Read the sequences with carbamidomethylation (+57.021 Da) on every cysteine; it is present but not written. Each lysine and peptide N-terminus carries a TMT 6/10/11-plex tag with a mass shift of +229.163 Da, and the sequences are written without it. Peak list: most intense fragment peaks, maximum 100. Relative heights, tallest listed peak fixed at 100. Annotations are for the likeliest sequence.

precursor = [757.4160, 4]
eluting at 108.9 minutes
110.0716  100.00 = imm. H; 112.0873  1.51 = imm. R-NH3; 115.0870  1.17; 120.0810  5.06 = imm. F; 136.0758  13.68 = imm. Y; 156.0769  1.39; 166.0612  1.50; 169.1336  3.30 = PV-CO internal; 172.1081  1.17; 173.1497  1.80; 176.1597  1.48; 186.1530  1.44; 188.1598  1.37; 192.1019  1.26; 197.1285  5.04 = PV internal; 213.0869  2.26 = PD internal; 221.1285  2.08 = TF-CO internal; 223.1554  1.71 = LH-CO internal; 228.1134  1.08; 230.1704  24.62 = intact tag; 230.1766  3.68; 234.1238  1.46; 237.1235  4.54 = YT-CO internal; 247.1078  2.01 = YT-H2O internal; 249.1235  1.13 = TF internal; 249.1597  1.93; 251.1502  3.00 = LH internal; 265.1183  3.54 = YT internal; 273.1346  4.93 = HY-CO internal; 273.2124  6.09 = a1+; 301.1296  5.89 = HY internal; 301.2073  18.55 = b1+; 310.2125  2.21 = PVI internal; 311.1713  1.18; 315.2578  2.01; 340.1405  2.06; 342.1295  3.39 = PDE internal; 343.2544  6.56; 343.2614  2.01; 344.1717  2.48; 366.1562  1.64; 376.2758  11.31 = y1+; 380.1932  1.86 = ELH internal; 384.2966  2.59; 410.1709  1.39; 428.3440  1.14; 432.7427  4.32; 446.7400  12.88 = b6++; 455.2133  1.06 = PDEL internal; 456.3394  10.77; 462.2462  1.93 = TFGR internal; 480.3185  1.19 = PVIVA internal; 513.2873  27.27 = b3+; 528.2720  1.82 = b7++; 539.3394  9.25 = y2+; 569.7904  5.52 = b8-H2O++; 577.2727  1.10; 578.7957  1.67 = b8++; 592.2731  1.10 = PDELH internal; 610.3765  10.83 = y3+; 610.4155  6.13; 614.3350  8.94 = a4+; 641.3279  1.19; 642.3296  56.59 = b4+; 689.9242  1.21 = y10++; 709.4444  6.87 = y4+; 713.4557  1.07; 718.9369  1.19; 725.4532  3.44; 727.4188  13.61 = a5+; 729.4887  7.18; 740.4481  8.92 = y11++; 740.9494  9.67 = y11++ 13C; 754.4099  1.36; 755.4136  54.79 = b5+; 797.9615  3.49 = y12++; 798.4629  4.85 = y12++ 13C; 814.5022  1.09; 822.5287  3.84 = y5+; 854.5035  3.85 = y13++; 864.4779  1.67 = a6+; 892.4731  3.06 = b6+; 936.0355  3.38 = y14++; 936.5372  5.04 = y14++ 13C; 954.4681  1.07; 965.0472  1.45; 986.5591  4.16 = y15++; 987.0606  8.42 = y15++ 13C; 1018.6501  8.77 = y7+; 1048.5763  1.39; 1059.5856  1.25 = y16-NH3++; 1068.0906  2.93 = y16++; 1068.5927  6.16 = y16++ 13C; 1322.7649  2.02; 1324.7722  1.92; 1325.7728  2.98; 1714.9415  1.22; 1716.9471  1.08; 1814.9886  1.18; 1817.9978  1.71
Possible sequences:
- APDELHYTYLDTFGRPVIVAYK - 99%
Modified residues: only the fixed ones | Calculated mass: 3025.6319 Da | Explained intensity: 84% | Backbone bonds with an ion: 17 of 21 | Precursor neutral mass: 3025.635 Da | Order not fixed by the main ion series: P2-D3, F13-R15, P16-V17

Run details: This one is from Homo sapiens. Sample details: run type: fraction series; material: cells; fraction: 7. Protease: trypsin. Instrument and fragmentation method: Q Exactive HF, HCD.